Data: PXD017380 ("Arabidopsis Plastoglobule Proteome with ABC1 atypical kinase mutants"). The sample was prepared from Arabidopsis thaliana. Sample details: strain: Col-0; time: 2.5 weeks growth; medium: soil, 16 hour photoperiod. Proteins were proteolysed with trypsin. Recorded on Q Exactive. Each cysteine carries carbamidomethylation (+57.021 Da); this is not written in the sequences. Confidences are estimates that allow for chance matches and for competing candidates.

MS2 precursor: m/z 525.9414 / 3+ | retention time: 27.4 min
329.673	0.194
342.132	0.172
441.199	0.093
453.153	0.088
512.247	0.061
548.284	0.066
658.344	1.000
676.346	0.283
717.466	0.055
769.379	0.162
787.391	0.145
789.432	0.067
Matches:
- GFKNTAGIEPEDVAK, 0.90
Modified residues: none | Chemical formula: C69H110N18O24 | Precursor error: +5.3 ppm | Stretches of unproven order: G1-T5, A6-G7, P10-K15
Ions assigned:
658.344 → y6
329.673 → y6²⁺
787.391 → y7
548.284 → b5
676.346 → b7
789.432 → b8
769.379 → y7-H2O
342.132 → int(PED)
441.199 → int(PEDV)